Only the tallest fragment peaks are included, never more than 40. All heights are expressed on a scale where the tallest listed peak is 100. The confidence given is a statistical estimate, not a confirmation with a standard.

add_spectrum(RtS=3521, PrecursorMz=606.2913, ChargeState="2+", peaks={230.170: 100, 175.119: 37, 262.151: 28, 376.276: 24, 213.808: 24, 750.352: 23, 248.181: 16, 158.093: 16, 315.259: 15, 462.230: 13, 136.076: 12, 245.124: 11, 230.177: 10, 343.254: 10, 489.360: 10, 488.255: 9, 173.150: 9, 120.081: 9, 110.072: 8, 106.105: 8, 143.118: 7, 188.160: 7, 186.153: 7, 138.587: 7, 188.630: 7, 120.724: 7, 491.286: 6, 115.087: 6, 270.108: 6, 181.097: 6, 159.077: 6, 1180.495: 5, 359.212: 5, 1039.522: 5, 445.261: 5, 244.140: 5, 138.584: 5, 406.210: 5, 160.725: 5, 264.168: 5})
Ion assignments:
- 120.081: Imm-F
- 158.093: y1-NH3+
- 175.119: y1+
- 230.170: tag ion
- 244.140: y2-H2O+
- 245.124: y2-NH3+
- 262.151: y2+
- 359.212: b1+
- 462.230: y4+
- 488.255: b2+
- 750.352: b4+
Candidates: {"[TMT6plex]-EEFDAESR": "very high"}
Mods: a TMT 6/10/11-plex tag on the N-terminus
Molecular formula: C48[13C]4H79N12[15N]O20
Calculated monoisotopic mass: 1210.5669 Da
Explained intensity: 50%
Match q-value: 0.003
Order not shown by the fragments: F3-D4, A5-E6

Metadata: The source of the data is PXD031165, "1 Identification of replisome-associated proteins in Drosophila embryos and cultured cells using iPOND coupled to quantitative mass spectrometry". Sample species: Drosophila melanogaster. Conditions of this sample: material: whole embryos; time: 3-5 h after egg laying (post-MZT); extract: iPOND streptavidin pull-down of EdU-labelled nascent chromatin; multiplexed conditions: EdU pulse and thymidine chase replicates. The digesting enzyme was trypsin. Fragmentation was done with HCD.